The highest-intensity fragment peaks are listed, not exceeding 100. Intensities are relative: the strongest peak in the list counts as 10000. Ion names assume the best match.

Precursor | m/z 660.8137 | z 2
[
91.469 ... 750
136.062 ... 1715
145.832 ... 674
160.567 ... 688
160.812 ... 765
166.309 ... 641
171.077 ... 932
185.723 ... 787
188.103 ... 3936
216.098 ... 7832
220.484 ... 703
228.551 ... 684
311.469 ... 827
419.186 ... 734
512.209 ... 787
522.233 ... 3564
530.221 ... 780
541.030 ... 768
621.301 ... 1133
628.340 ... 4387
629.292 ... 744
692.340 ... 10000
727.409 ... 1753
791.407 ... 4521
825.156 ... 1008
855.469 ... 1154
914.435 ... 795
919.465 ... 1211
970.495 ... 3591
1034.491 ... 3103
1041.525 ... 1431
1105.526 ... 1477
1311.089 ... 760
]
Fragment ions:
m/z 522.233: y4
m/z 621.301: y5
m/z 692.340: y6
m/z 791.407: y7
m/z 919.465: y8
m/z 1034.491: y9
m/z 1105.526: y10
m/z 216.098: b2
m/z 530.221: b5
m/z 629.292: b6
m/z 628.340: y6-CH4SO
m/z 727.409: y7-CH4SO
m/z 855.469: y8-CH4SO
m/z 970.495: y9-CH4SO
m/z 1041.525: y10-CH4SO
m/z 512.209: b5-H2O
m/z 188.103: a2
Best match: NTADQVAVEAM[Oxidation]R 99%
Precursor mass error: -0.8 ppm
Explained intensity: 80%
Cleavages seen: 7 of 11
Neutral mass: 1319.613 Da

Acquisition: organism=Synechocystis sp. PCC 6803 substr. GT-I. Sample conditions: strain: PCC 6803 substrain GT-I; material: cells; medium: BG-11; setting: turbidostat photobioreactor, artificial day-night light regime, 7% CO2. Proteins were proteolysed with trypsin. Precursors were fragmented using HCD; instrument: Q Exactive HF.